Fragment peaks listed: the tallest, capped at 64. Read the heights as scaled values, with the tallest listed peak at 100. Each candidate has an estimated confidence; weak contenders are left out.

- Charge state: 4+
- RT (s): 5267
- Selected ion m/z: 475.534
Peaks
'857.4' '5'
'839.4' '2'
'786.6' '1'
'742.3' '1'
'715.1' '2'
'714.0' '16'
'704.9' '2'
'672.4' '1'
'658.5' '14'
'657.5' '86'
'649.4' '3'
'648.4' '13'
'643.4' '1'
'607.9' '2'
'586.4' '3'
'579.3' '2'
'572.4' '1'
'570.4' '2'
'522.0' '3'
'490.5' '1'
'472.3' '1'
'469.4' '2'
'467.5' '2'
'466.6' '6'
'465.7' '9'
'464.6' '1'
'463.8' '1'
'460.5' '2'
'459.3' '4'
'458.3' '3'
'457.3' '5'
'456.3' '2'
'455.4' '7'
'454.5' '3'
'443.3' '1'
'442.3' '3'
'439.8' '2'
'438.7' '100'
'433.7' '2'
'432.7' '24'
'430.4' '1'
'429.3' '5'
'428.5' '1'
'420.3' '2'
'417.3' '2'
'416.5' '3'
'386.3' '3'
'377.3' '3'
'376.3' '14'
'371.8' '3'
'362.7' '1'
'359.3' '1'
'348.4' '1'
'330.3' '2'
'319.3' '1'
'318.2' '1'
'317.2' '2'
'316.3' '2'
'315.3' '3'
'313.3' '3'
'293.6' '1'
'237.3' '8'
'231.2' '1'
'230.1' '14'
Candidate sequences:
1. (tmt)-GEGPDGDVK(tmt)LPK(tmt) (99%)
Modifications: a TMT 6/10/11-plex tag on the N-terminus, a TMT 6/10/11-plex tag on K9 and a TMT 6/10/11-plex tag on K12 | Calculated mass: 1898.1082 Da | Backbone bonds with an ion: 5 of 11 | From protein: Neuroblast differentiation-associated protein AHNAK (AHNAK, Q09666) | Species: Homo sapiens
Explained peaks:
m/z 657.5: b9++
m/z 714.0: y9++ or b10++
m/z 376.3: y1
m/z 648.4: b9-H2O++
m/z 237.3: y2++ or b3++
m/z 857.4: b7
m/z 429.3: b7++
m/z 586.4: y3
m/z 522.0: y5++
m/z 371.8: b6++
m/z 377.3: y1 isotope
m/z 607.9: y7++

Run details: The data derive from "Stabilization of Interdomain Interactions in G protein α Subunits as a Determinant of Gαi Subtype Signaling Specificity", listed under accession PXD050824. organism=Homo sapiens. Proteolysis: trypsin. Mass spectrometer Orbitrap Fusion, fragmentation CID. Low-resolution MS/MS; allow 0.5 m/z on fragment masses.